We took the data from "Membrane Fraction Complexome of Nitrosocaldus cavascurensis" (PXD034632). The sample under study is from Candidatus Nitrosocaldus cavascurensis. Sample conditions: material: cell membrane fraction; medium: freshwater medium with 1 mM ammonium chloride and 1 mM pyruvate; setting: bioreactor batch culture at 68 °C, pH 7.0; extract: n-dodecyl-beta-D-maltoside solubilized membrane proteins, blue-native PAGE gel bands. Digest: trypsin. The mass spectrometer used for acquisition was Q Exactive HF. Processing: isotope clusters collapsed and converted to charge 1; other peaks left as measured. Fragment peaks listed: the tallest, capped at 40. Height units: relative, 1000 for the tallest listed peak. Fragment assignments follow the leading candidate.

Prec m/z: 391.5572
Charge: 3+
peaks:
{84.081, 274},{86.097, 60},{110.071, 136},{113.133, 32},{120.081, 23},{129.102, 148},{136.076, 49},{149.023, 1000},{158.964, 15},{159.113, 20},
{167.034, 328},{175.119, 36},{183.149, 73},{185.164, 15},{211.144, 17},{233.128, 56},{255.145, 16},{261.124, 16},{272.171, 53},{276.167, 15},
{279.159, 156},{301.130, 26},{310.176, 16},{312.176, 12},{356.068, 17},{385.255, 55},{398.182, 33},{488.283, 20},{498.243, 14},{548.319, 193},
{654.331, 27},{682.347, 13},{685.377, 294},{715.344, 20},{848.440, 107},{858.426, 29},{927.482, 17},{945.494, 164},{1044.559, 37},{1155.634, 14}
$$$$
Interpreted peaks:
* 175.119 = y(1)
* 272.171 = y(2)
* 385.255 = y(3)
* 548.319 = y(4)
* 685.377 = y(5)
* 848.440 = y(6)
* 945.494 = y(7)
* 1044.559 = y(8)
* 488.283 = b(4)
* 255.145 = y(2)-NH3
* 211.144 = b(2)-NH3
* 398.182 = int PYH
* 84.081 = K-NH3 immonium
* 86.097 = L/I immonium
* 110.071 = H immonium
* 136.076 = Y immonium
First choice: KVPYHYLPR [confident, 99%]
Modified residues: none | Explained intensity: 42% | Bond coverage: 8 of 8 | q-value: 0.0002 | Protein: Putative Amino acid transporter, APC family (NCAV_1655, A0A2K5AT36)